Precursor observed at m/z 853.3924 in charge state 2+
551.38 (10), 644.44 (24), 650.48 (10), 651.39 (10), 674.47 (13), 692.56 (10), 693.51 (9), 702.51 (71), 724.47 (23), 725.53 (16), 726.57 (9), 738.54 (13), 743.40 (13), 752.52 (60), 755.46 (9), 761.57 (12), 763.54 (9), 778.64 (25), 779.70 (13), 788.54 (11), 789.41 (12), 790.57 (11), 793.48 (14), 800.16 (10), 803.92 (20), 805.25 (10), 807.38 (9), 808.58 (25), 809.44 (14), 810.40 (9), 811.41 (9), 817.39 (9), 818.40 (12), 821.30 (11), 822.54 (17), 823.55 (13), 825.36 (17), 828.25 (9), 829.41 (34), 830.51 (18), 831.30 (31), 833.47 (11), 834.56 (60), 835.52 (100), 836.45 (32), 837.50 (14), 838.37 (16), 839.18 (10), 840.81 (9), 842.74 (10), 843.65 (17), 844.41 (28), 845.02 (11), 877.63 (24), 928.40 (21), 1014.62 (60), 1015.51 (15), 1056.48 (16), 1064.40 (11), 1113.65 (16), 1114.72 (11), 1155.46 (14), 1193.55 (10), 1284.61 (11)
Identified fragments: 551.38 [y5] | 650.48 [y6] | 778.64 [y7] | 877.63 [y8] | 1014.62 [y9] | 1113.65 [y10] | 644.44 [y12++] | 752.52 [y14++] | 829.41 [b8] | 928.40 [b9] | 1056.48 [b10] | 1155.46 [b11] | 1284.61 [b12] | 674.47 [b7-H2O] | 844.41 [precursor-H2O++] | 779.70 [y7 isotope] | 830.51 [b8 isotope] | 1015.51 [y9 isotope] | 1114.72 [y10 isotope]
Interpretation: SDTDSSVHVQVETSSK
Probability correct: 0.90
Alternative assignments: none
Modified residues: none
Chemical formula: C68H112N20O31
Monoisotopic mass: 1704.7802 Da
Precursor error: -5.9 ppm
Intensity explained: 35%
Bonds covered: 9 of 15
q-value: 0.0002
Protein match: Teneurin-4 (Tenm4, Q3UHK6)
Position in protein: 1720-1735

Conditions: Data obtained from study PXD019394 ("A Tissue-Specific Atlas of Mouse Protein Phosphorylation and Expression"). Species sampled: Mus musculus. Recorded for this sample: run type: fraction series; material: brain; extract: whole proteome, in-gel tryptic digest; fraction: 2. Proteolysis: trypsin. Mass spectrometer: LTQ Orbitrap. Fragmentation method: CID. Fragment tolerance: 0.5 m/z.